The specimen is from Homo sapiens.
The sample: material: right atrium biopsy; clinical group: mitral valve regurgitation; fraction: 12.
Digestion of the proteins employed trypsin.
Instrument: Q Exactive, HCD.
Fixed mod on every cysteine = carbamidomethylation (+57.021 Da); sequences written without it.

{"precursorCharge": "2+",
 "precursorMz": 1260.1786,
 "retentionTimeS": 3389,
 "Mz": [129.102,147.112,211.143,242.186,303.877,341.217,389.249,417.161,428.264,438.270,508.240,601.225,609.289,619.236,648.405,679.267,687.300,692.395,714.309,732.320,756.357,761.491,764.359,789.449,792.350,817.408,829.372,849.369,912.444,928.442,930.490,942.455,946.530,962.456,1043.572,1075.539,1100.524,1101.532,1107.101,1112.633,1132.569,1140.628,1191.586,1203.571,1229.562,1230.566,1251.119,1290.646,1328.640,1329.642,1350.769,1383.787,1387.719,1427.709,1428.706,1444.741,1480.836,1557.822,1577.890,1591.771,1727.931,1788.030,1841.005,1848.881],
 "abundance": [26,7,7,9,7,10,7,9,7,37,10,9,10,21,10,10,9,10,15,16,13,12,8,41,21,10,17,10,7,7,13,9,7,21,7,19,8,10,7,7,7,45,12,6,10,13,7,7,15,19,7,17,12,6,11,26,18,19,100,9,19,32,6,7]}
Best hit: MATAEDLPLPPPPALEDLPLPPPK, 0.90
Precursor error: +1.3 ppm; Intensity explained: 45%; Cleavages seen: 11 of 23; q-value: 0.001; Source protein: Xin actin-binding repeat-containing protein 1 (XIRP1, Q702N8); Measured neutral mass: 2518.343 Da
Peaks accounted for: 129.10 y1-H2O | 147.11 y1 | 211.14 int. LP | 341.22 y3 | 417.16 int. TAED | 438.27 y4 | 601.23 b6-H2O | 619.24 b6 | 648.41 y6 | 692.40 y13 2+ | 714.31 b7-H2O | 732.32 b7 | 761.49 y7 | 789.45 y15 2+ | 829.37 b8 | 942.46 b9 | 1383.79 y13 | 1480.84 y14 | 1577.89 y15 | 1788.03 y17